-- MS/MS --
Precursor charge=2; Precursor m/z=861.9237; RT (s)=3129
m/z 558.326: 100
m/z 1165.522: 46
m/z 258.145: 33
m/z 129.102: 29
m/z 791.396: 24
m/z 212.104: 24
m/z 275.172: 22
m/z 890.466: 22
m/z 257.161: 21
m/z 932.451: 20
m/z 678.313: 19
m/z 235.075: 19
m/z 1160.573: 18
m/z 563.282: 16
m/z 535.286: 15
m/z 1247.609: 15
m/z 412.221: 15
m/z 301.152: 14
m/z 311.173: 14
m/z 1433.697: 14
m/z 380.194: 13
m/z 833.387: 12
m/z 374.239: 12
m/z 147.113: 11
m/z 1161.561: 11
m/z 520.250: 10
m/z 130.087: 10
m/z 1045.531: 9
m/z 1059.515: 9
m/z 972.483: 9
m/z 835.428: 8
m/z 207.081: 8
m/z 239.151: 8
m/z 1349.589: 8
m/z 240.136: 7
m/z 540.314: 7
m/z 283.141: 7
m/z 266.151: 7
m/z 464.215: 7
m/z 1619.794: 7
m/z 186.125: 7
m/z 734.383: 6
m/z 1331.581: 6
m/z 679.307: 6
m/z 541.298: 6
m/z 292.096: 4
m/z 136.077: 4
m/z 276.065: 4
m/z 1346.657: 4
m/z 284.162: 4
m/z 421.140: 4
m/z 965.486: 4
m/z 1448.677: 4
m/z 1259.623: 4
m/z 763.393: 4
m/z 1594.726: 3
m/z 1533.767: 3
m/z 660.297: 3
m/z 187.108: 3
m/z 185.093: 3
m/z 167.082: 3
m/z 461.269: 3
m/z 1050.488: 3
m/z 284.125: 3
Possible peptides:
1) KGDYVDIVC(cam)DPSVQK [secure]
Precursor error: +2.0 ppm | Bond coverage: 14 of 14 | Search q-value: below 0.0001 | Organism: Toxoplasma gondii | Observed mass: 1721.833 Da | Order taken from the database: none
Identified fragments: y1-H2O = 129.10, y1-NH3 = 130.09, imm(Y) = 136.08, y1 = 147.11, int PS-H2O = 167.08, int PS = 185.09, b2 = 186.13, int SV = 187.11, y2-H2O = 257.16, y2-NH3 = 258.15, int PSV-H2O = 266.15, y2 = 275.17, int C(cam)D = 276.07, b3-H2O = 283.14, b3-NH3 = 284.13, int PSV = 284.16, b3 = 301.15, y3 = 374.24, int PSVQ = 412.22, y4 = 461.27, b4 = 464.22, a5 = 535.29, y5-H2O = 540.31, y5-NH3 = 541.30, y5 = 558.33, b5 = 563.28, b6-H2O = 660.30, b6 = 678.31, b7 = 791.40, y7 = 833.39, b8 = 890.47, y8 = 932.45, y9 = 1045.53, b9 = 1050.49, y10 = 1160.57, b10 = 1165.52, y11 = 1259.62, b12-H2O = 1331.58, b12 = 1349.59, b13 = 1448.68, y14 = 1594.73
Probable second peptide in the scan: M(ox)SGEC(cam)APNVSVSVSTSHTTISGGGSR/3 at m/z 861.06, with b2 = 235.08, b3 = 292.10, b4 = 421.14, y6 = 520.25, y8 = 734.38, y9 = 835.43, y10 = 972.48, y11 = 1059.52, y15 = 1433.70, y17 = 1619.79

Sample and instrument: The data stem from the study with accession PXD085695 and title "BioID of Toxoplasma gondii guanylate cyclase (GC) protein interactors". Material from Toxoplasma gondii RH was analysed. The sample: strain: RH; material: tachyzoites (purified from human foreskin fibroblasts); treatment: biotin 160 µM; time: 18 h; medium: D10 medium on human foreskin fibroblasts; extract: streptavidin pull-down of biotinylated proteins, on-bead trypsin digest. For digestion, trypsin was used. The mass spectrometer used for acquisition was Q Exactive.